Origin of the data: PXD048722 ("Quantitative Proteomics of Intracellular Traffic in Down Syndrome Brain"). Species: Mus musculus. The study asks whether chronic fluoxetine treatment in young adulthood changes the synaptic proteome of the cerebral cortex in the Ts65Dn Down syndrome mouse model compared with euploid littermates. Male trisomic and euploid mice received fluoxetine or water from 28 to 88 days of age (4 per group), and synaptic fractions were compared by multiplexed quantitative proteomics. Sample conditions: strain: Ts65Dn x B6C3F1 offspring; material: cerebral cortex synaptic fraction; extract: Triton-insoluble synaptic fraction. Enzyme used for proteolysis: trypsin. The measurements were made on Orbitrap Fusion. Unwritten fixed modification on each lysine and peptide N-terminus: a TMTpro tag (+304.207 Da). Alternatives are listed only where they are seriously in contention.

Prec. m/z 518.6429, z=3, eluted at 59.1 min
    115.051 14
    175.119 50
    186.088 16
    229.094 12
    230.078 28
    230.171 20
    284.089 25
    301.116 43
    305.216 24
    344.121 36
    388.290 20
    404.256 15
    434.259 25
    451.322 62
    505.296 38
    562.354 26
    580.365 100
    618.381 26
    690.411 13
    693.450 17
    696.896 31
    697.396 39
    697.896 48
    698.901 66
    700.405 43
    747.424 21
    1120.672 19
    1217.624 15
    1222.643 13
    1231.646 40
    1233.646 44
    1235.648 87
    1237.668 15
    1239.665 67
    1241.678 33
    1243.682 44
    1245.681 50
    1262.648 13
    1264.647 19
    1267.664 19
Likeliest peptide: EALEAKER
ID confidence: 0.99
Other possibilities: none
Modifications: only the fixed ones | Chemical formula: C55[13C]14H118N14[15N]4O21 | Calculated mass: 1552.9070 Da | Precursor error: -0.1 ppm | Share of listed intensity explained: 17% | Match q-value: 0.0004 | Species: Mus musculus | Order taken from the database: A5-E7
Fragment assignments: 175.119 = y1; 505.296 = b2; 618.381 = b3; 434.259 = b1; 305.216 = intact tag; 747.424 = b4; 1120.672 = y7; 404.256 = y4^2+; 690.411 = b7^2+